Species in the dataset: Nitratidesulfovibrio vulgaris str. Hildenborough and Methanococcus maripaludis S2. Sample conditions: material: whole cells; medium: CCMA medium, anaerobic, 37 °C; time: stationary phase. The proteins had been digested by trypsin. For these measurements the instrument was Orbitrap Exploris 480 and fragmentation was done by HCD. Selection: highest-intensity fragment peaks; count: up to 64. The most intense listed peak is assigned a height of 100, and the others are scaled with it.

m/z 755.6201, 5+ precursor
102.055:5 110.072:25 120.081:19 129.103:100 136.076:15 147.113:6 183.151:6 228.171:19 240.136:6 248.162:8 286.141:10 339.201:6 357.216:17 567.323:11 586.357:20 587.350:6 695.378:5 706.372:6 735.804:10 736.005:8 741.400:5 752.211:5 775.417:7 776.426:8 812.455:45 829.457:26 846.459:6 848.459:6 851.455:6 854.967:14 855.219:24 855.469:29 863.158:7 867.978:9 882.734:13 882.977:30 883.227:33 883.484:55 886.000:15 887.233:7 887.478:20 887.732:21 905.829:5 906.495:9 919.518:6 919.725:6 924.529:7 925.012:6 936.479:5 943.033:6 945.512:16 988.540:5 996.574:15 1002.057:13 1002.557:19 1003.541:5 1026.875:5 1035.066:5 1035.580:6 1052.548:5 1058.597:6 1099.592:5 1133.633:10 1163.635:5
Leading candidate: VKEPLESEFELFKEGQILFTYLHLAPEPQLTK 90%
Mods: none
Elemental formula: C178H273N39O51
Calculated monoisotopic mass: 3772.9968 Da
Precursor mass error: +17.8 ppm
Matched intensity: 52%
Source protein: alanine dehydrogenase (HNP90_000342, A0A7J9PE20)
Position in protein: 74-105
Organism: Methanococcus maripaludis
Precursor neutral mass: 3773.064 Da
Order not shown by the fragments: V1-K2, P4-E6, S7-F9, E10-F12, G15-I17, F19-L22, P26-E27, P28-L30
Interpreted peaks:
m/z 102.06: Imm-E
m/z 110.07: Imm-H
m/z 120.08: Imm-F
m/z 129.10: y_1-H2O
m/z 136.08: Imm-Y
m/z 147.11: y_1
m/z 228.17: b_2
m/z 248.16: y_2
m/z 339.20: b_3-H2O
m/z 357.22: b_3
m/z 567.32: y_10++
m/z 586.36: y_5
m/z 706.37: b_18+++
m/z 752.21: precursor-NH3^5
m/z 812.46: y_7
m/z 829.46: y_14++
m/z 883.48: y_8
m/z 886.00: y_15++
m/z 905.83: y_23+++
m/z 996.57: y_9
m/z 1026.88: y_26+++
m/z 1035.07: y_18++
m/z 1099.59: y_19++
m/z 1133.63: y_10
m/z 1163.64: y_20++